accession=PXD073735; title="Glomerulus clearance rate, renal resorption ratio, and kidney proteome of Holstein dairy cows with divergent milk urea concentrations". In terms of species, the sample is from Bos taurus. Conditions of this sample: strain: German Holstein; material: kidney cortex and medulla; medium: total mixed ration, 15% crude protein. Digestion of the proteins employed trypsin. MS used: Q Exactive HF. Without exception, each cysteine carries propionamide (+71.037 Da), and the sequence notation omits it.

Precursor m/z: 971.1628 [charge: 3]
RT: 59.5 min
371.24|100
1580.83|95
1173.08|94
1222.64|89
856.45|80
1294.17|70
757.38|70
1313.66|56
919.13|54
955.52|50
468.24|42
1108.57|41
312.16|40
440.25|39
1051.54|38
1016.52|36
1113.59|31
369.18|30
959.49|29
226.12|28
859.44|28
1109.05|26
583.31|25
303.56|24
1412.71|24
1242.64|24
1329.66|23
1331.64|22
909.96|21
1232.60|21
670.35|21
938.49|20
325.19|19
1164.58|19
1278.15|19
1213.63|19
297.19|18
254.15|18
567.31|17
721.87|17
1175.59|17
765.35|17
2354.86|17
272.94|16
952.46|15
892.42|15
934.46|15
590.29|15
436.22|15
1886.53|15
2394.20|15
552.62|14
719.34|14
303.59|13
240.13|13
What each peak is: 226.12 (internal GPA), 254.15 (b3), 297.19 (a4), 312.16 (internal PAE[Methyl]), 325.19 (b4), 369.18 (internal GPAE[Methyl]), 371.24 (y3), 440.25 (a5), 468.24 (b5), 567.31 (b6), 583.31 (y5), 670.35 (y6), 757.38 (y7), 856.45 (y8), 859.44 (y17²⁺), 919.13 (y27³⁺), 934.46 (b19-H2O²⁺), 938.49 (y9-NH3), 955.52 (y9), 959.49 (y19²⁺), 1051.54 (y21²⁺), 1108.57 (y22²⁺), 1113.59 (y11), 1164.58 (y23-NH3²⁺), 1173.08 (y23²⁺), 1213.63 (b25²⁺), 1222.64 (y24²⁺), 1242.64 (y12), 1294.17 (y25²⁺), 1313.66 (y13), 1329.66 (y26²⁺), 1331.64 (b13), 1580.83 (y16)
Candidates: {"VGPAE[Methyl]VENALAEHPAVAESAVVSSPDPVR": "90%"}
Mods: methylation on E5
Formula: C126H203N35O44
Theoretical neutral mass: 2910.4723 Da
Intensity explained: 77%
Backbone bonds with an ion: 20 of 28
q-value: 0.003
Protein match: Acyl-coenzyme A synthetase ACSM1, mitochondrial (ACSM1, Q9BEA2)
Species: Bos taurus